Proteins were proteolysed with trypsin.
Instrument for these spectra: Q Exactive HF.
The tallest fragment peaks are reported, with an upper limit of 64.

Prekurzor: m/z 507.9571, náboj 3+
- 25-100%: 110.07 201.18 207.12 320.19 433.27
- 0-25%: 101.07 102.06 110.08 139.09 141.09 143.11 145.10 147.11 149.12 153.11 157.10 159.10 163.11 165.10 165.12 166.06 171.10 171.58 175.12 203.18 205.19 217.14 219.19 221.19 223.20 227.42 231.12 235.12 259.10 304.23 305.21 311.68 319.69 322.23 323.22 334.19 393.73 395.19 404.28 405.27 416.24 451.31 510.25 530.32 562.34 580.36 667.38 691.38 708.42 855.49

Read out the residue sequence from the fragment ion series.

With m/z 507.9571 and charge 3+, the precursor has a neutral mass of 1520.849 Da.

The y ladder begins at 19.018 (water plus a proton) and is read from the C-terminus:
y1 451.31: +432.29 = K(+304.21)
y2 580.36: +129.05 = E
y3 708.42: +128.06 = Q
y4 855.49: +147.07 = F
What remains between the final y ion and the whole peptide (MH+)? 666.37 = an open gap

Reading from the N-terminal end, the b series starts at a proton (1.007):
b1 433.27: +432.26 = Q with the terminal +304.21
b2 530.32: +97.05 = P
b3 667.38: +137.06 = H

Record: peptide [+304.2054]-QPHFQEK[+304.2054], matched; mass 1520.856 Da, calculated.

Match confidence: 0.99
Fragment annotation:
b1 433.27
H immonium 110.07
whole tag 305.21
b3^2 334.19
y1 451.31
y2 580.36
b2 530.32
Q immonium 101.07
a1 405.27
y4 855.49
y3 708.42
y3-17 691.38
b3 667.38
y2-18 562.34
E immonium 102.06